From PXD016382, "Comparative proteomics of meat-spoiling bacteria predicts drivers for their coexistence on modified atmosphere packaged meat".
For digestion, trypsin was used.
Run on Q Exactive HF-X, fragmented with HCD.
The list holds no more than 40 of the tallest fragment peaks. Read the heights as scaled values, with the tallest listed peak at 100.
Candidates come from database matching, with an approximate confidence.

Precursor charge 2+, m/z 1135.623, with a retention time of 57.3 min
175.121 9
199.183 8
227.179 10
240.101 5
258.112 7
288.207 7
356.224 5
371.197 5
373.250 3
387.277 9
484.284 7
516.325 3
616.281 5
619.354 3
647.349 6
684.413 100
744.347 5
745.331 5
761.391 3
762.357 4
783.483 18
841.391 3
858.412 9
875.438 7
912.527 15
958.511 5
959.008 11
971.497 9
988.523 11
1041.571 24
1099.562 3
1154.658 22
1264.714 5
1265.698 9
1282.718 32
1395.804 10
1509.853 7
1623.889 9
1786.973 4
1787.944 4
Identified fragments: 175.121 [y1], 199.183 [a2], 227.179 [b2], 240.101 [int EQ-H2O], 258.112 [int EQ], 288.207 [y2], 356.224 [b3], 371.197 [int LEQ], 387.277 [y3], 484.284 [b4], 516.325 [y4], 619.354 [a5], 647.349 [b5], 684.413 [y6], 761.391 [b6], 783.483 [y7], 858.412 [b7-NH3], 875.438 [b7], 912.527 [y8], 971.497 [b8-NH3], 988.523 [b8], 1041.571 [y9], 1099.562 [b9-NH3], 1154.658 [y10], 1264.714 [y11-H2O], 1265.698 [y11-NH3], 1282.718 [y11], 1395.804 [y12], 1509.853 [y13], 1623.889 [y14], 1786.973 [y15]
Putative peptide: LLEQYNNIQLEEVPAEVIR, confident
Mods: none
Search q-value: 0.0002
Precursor neutral mass: 2269.231 Da
Order not fixed by the main ion series: P14-A15